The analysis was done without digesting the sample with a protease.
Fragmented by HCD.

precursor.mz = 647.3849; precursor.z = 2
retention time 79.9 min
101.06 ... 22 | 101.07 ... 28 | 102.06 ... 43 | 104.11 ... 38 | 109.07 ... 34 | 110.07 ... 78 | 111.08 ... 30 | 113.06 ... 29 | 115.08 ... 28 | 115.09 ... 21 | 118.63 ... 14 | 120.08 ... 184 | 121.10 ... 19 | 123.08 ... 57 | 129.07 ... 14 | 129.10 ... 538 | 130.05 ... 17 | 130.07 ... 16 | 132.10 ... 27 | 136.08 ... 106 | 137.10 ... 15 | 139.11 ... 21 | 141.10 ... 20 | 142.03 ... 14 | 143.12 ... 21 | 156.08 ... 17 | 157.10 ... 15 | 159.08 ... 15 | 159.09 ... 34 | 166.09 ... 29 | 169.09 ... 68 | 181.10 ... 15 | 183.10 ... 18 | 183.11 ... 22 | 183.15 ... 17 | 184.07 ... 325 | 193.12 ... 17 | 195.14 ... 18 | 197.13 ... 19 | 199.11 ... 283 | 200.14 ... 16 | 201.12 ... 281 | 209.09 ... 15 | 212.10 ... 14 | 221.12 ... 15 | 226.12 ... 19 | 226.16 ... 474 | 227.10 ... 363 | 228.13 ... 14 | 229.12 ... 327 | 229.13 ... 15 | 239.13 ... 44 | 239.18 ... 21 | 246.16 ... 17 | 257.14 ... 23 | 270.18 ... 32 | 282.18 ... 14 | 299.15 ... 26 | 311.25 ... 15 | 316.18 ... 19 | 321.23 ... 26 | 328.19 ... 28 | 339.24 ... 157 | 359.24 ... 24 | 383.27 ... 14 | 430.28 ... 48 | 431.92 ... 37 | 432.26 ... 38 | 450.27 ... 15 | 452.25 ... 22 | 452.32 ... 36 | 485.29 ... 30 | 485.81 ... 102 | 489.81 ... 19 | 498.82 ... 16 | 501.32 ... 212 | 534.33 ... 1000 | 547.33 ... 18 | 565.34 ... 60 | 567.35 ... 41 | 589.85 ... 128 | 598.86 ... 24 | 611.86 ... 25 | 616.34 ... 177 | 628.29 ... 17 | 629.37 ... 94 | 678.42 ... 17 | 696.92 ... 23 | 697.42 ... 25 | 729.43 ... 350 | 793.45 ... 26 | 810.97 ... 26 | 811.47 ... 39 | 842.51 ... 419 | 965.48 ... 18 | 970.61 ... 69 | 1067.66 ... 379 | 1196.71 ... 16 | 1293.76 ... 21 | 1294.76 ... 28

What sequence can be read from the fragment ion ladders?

A precursor at m/z 647.3849 with charge 2+ means a neutral mass of 1292.755 Da.

y series, read from the C-terminus, beginning at water plus a proton (19.018):
y2 246.16: +227.14 = a gap, perhaps A + R, or L/I + N, or Q + V
y3 359.24: +113.08 = L/I
y4 430.28: +71.04 = A
y5 501.32: +71.04 = A
y6 616.34: +115.02 = D
y7 729.43: +113.09 = L/I
y8 842.51: +113.08 = L/I
y9 970.61: +128.10 = K
y10 1067.66: +97.05 = P
y11 1196.71: +129.05 = E
From: last y ion; to: whole peptide (MH+); difference: 97.05 = P

Series: b; read from: N-terminus; start: a proton (1.007):
b2 227.10: +226.09 = a gap, perhaps E + P
b4 452.25: +225.15 = a gap, perhaps K + P
b5 565.34: +113.09 = L/I
b6 678.42: +113.08 = L/I
b7 793.45: +115.03 = D

The steps fix PEPKLLDAAL<227.14>, where a mass stands for residues that they leave open. Leu and Ile weigh the same, so both are written L.

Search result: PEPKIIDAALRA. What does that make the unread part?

The gap of 227.14 is RA, calculated 227.138.
Calculated mass 1292.745 Da; observed 1292.755 Da.

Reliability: 99%
Assignments:
534.33: y10(2+)
226.16: int PK
842.51: y8
1067.66: y10
227.10: b2
729.43: y7
229.12: int ID
199.11: a2
201.12: int ID-28
501.32: y5
616.34: y6
339.24: int PKI
589.85: y11-18(2+)
485.81: y9(2+)
970.61: y9
565.34: b5
430.28: y4
102.06: Imm-E
567.35: int PKIID
452.32: int PKII
1294.76: p+i
793.45: b7
598.86: y11(2+)
359.24: y3
452.25: b4
1293.76: p
547.33: b5-18
678.42: b6
246.16: y2
1196.71: y11
229.13: y2-17
209.09: b2-18